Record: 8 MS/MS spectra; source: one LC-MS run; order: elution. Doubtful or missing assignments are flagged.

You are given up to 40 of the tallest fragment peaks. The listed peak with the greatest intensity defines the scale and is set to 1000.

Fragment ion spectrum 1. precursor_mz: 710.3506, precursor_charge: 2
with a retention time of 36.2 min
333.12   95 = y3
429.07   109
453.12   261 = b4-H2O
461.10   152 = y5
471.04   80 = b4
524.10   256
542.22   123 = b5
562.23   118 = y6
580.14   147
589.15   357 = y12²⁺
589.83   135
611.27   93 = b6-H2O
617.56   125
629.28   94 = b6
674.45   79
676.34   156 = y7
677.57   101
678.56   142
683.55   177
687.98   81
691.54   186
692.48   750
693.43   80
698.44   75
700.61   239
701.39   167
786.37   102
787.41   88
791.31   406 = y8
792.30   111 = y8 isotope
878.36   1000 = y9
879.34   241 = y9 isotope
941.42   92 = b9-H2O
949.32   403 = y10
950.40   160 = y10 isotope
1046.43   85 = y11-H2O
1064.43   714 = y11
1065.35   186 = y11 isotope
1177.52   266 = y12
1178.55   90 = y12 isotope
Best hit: EIIDASN[Deamidated]NTGASVK 0.85; alternatively EIIDASNN[Deamidated]TGASVK 0.15
Formula: C58H98N16O25
Precursor mass error: -1.6 ppm
Order not fixed by the main ion series: E1-I2, G10-A11, S12-K14

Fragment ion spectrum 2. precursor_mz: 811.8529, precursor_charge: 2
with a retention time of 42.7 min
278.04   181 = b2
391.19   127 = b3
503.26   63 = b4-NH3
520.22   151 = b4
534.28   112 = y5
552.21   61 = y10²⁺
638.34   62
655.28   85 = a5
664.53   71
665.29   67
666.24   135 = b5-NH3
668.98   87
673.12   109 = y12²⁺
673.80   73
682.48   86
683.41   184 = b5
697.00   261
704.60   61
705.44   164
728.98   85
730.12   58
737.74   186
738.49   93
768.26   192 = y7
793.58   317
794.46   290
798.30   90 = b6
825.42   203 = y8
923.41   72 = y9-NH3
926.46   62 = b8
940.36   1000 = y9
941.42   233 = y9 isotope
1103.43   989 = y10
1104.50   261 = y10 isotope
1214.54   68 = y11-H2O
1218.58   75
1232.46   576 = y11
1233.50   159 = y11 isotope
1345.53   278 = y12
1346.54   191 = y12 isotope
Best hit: YNIEYN[Deamidated]GAYNGSEK 0.99
Formula: C71H99N17O27
Precursor mass error: +1.0 ppm
Order not fixed by the main ion series: Y1-N2, N10-K14

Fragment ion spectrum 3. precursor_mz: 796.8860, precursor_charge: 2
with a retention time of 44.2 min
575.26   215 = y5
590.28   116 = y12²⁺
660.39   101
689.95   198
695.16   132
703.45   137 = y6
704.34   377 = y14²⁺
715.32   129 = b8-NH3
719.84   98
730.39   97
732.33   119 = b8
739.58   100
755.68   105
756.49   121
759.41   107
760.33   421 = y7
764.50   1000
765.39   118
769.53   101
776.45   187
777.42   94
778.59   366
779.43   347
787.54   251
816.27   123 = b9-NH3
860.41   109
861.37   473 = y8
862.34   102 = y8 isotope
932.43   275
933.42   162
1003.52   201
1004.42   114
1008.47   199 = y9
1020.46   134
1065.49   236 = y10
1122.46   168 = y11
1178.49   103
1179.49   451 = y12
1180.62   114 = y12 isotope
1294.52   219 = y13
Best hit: ANLDGGGFTGQSQ[Deamidated]ALR 0.85; alternatively ANLDGGGFTGQ[Deamidated]SQALR 0.05
Formula: C66H105N21O25
Precursor mass error: -1.0 ppm
Order not fixed by the main ion series: A1-N2, S12-R16

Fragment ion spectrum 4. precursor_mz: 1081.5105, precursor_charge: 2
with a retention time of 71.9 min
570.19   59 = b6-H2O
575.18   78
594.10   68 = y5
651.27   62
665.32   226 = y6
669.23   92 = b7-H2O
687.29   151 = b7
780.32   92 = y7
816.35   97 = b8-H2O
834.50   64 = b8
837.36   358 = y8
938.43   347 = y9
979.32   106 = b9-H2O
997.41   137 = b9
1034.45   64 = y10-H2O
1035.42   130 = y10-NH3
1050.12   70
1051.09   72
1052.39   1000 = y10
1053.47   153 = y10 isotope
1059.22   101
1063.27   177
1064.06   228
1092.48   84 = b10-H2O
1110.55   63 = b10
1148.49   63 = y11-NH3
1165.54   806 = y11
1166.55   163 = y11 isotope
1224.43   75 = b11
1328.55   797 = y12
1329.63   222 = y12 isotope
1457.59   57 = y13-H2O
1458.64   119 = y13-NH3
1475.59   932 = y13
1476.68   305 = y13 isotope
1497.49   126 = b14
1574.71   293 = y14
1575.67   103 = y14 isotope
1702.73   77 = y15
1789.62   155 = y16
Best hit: TN[Deamidated]GVSQVFYLNTGDASNFAR 0.90
Formula: C94H140N26O33
Precursor mass error: -0.5 ppm
Order not fixed by the main ion series: T1-V4, S16-R20

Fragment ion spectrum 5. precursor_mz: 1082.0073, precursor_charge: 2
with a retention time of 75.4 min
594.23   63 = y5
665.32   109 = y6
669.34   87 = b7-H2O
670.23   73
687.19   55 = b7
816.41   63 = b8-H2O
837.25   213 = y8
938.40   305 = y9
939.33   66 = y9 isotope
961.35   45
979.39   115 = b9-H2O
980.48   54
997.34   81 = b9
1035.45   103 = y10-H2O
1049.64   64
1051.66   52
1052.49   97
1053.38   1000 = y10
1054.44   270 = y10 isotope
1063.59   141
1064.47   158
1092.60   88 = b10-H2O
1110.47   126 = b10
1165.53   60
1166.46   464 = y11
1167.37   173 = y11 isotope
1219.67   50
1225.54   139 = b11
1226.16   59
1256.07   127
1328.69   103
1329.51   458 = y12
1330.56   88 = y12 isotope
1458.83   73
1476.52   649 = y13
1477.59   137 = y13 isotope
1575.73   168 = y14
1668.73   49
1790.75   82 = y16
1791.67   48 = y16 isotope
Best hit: TN[Deamidated]GVSQVFYLN[Deamidated]TGDASNFAR 0.90
Formula: C94H139N25O34
Precursor mass error: +3.9 ppm
Order not fixed by the main ion series: T1-V4, S5-Q6, G13-D14, S16-R20

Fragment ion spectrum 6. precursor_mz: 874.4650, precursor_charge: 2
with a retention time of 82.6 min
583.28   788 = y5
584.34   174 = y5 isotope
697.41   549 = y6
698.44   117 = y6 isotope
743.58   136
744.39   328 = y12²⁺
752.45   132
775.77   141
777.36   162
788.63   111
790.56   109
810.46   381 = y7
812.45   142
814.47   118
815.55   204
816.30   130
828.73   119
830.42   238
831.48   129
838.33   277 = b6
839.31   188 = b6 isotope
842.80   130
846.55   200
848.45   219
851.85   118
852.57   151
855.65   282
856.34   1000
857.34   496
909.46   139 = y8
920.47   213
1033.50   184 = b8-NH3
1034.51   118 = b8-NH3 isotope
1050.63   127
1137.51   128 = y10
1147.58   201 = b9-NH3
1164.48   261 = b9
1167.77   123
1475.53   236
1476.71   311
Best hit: FIWYNNVINPTLPR via the M+1 peak 0.75; alternatively FIWYNN[Deamidated]VINPTLPR 0.05

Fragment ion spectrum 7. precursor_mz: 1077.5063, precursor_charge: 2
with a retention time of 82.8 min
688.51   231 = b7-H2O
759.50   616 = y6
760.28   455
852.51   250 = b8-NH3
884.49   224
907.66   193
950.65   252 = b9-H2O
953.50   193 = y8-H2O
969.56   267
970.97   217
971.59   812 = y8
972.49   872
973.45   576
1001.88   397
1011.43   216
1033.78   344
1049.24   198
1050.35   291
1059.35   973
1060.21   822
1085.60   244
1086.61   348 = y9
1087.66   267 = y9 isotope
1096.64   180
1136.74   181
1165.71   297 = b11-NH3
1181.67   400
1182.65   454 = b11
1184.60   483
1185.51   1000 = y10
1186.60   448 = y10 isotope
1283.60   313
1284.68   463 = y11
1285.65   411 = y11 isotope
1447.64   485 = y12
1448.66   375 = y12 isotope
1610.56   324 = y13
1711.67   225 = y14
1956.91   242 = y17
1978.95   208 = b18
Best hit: VPSGTTYYVVN[Deamidated]PDNNENLR via the M+1 peak 0.70; alternatively VPSGTTYYVVNPDNN[Deamidated]ENLR via the M+1 peak 0.15

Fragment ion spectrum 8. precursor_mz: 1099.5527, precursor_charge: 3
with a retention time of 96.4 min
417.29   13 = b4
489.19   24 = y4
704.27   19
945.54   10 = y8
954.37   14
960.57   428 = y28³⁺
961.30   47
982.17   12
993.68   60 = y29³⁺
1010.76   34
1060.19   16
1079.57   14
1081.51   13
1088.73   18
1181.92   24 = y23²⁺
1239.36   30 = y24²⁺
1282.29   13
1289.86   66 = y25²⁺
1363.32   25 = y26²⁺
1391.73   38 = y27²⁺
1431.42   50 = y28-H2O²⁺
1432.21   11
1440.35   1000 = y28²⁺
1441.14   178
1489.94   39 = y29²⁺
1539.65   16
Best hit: AFVVPGFTDADGVGYVAQGEGVLTVIEN[Deamidated]GEKR via the M+1 peak 0.90
Formula: C147H227N37O49
Order not fixed by the main ion series: A1-V3, A10-T24, V25-N28, G29-R32

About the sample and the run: Proteins were subjected to digestion with trypsin. The mass spectrometer used was LTQ Orbitrap Velos, with CID as the fragmentation method. Fragments were measured at unit resolution, so match them within 0.5 m/z.